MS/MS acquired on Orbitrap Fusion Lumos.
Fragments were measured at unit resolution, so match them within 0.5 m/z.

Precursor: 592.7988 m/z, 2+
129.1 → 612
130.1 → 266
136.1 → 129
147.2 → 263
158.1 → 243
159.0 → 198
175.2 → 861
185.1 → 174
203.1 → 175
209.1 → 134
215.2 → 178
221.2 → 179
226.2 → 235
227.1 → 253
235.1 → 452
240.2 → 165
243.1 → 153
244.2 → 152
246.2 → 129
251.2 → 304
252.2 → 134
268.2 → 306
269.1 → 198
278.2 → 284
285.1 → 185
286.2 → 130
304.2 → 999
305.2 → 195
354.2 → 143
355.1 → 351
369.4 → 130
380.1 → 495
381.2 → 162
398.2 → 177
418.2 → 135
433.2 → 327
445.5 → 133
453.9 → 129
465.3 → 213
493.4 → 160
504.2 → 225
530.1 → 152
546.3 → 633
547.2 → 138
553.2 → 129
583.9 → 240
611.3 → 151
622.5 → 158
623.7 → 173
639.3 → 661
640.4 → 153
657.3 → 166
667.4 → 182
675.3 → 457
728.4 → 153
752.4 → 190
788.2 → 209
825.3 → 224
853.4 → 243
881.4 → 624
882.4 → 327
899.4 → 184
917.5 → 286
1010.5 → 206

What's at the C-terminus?
R, arginine.

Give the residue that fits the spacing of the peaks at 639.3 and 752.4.
A residue mass of 113.1, that of leucine or isoleucine (L/I), matches the observed gap of 113.1.

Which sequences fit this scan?
[Ammonia-loss]-QRELEIEER 99%

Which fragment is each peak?
- 175.2: y1
- 304.2: y2
- 433.2: y3
- 546.3: y4
- 675.3: y5
- 917.5: y7
- 268.2: b2
- 639.3: b5
- 752.4: b6
- 881.4: b7
- 1010.5: b8
- 158.1: y1-NH3
- 657.3: y5-H2O
- 251.2: b2-NH3
- 380.1: b3-NH3
- 240.2: a2
- 611.3: a5
- 583.9: precursor-H2O²⁺
- 381.2: b3-NH3 isotope
- 547.2: y4 isotope
- 640.4: b5 isotope
- 882.4: b7 isotope

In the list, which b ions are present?
b2, b5, b6, b7 and b8.

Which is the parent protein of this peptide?
Eukaryotic translation initiation factor 3 subunit A (Eif3a, P23116), residues 860 to 868.